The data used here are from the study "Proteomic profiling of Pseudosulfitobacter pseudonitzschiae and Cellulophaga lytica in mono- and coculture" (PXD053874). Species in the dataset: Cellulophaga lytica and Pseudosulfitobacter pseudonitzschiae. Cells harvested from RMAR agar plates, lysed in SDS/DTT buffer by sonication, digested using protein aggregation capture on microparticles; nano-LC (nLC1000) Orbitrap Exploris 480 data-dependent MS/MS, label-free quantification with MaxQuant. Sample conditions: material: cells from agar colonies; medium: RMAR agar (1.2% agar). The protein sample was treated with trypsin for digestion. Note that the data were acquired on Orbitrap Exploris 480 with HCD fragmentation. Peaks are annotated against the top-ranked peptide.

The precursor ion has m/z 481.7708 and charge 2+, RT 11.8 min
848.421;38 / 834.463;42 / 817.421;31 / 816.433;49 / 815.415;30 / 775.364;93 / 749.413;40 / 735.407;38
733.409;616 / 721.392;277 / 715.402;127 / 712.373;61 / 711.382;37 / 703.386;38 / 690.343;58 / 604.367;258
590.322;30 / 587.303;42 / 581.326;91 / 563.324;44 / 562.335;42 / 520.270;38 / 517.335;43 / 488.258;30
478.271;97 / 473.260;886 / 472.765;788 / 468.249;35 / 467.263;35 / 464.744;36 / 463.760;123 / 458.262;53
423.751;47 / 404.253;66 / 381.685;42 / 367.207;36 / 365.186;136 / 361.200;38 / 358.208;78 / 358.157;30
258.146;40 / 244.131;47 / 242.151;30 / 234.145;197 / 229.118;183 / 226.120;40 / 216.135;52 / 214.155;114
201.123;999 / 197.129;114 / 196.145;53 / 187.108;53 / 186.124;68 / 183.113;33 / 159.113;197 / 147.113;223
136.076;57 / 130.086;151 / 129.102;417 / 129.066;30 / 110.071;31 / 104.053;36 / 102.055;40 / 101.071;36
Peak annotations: 147.11 (y1+), 234.15 (y2+), 365.19 (y3+), 478.27 (y4+), 721.39 (y6+), 361.20 (y6++), 242.15 (b2+), 816.43 (b7+), 129.10 (y1-H2O+), 130.09 (y1-NH3+), 216.14 (y2-H2O+), 703.39 (y6-H2O+), 467.26 (b4-H2O+), 468.25 (b4-NH3+), 581.33 (b5-NH3+), 711.38 (b6-H2O+), 712.37 (b6-NH3+), 101.07 (a1+), 214.16 (a2+), 472.77 (precursor-H2O++), 473.26 (precursor-NH3++), 244.13 (DK internal), 488.26 (DKIM internal), 104.05 (Imm-M)
Sequence: QIDKIMSK 0.99
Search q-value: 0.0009; Protein match: Phenylalanine--tRNA ligase beta subunit (pheT, F0R9Z1); Position in protein: 787-794; Residues whose order the peaks leave open: Q1-I2, D3-K4
Another precursor seems to contribute: DIESLKEK, 2+, precursor 481.26. Ions: 229.12 (b2+), 404.25 (y3+), 517.34 (y4+), 604.37 (y5+), 733.41 (y6+), 815.42 (b7+)